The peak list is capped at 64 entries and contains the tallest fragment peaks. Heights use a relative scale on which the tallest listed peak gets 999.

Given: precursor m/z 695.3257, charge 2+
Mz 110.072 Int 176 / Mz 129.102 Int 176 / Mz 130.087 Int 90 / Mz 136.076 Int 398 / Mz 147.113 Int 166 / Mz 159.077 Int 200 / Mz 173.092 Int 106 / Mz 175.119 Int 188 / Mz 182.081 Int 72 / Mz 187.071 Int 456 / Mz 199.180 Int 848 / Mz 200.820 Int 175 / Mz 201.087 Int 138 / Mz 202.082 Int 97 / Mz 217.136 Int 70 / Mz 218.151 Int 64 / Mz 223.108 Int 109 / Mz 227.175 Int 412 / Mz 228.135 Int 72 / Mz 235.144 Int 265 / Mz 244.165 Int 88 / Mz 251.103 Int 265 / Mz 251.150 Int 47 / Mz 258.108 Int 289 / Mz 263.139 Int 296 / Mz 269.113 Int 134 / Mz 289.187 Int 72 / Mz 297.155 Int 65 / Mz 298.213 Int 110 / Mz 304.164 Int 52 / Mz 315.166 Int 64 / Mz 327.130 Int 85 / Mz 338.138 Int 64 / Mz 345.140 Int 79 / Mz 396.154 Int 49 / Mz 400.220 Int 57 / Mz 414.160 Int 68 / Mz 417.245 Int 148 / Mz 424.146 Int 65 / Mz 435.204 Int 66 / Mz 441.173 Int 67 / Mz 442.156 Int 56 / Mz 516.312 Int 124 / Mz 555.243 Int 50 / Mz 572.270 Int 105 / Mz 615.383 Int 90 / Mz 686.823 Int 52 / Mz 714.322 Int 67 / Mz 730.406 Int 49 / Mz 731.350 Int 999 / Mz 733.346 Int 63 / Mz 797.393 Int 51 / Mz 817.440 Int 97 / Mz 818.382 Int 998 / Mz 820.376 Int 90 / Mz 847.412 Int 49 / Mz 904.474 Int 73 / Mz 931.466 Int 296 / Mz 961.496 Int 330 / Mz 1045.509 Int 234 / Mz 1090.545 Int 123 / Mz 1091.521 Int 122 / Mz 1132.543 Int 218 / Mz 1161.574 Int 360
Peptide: DAASNLSPAQMER (99%)
Backbone bonds with an ion: 9 of 12
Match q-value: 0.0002
Source protein: Histone H2A.V (GEV33_007391, A0A8J6HIE2)
Residues the ladder does not order: D1-A2, P8-Q10
Identified fragments: 731.350 -> y6 | 818.382 -> y7 | 187.071 -> b2 | 931.466 -> y8 | 258.108 -> b3 | 1045.509 -> y9 | 1132.543 -> y10 | 159.077 -> a2 | 175.119 -> y1 | 572.270 -> b6 | 202.082 -> internal-SN | 327.130 -> b4-18 | 345.140 -> b4 | 228.135 -> internal-NL | 441.173 -> b5-18 | 714.322 -> y6-17 | 435.204 -> y3 | 297.155 -> internal-PAQ | 315.166 -> internal-SNL | 442.156 -> b5-17 | 304.164 -> y2 | 555.243 -> b6-17
Probably co-isolated: LIAEGSSDVVQAAK, 2+, precursor 694.38. Ions: 147.113 -> y1 | 218.151 -> y2 | 227.175 -> b2 | 289.187 -> y3 | 298.213 -> b3 | 417.245 -> y4 | 516.312 -> y5 | 615.383 -> y6 | 730.406 -> y7 | 817.440 -> y8 | 904.474 -> y9 | 961.496 -> y10 | 1090.545 -> y11 | 1161.574 -> y12

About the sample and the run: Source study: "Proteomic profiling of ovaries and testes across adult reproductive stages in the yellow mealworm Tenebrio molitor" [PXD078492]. The sample material stems from Tenebrio molitor. The sample: material: ovary; time: 1 days post-eclosion. Peptides were produced with trypsin as the protease. Tandem mass spectra were obtained on Q Exactive HF by means of HCD fragmentation.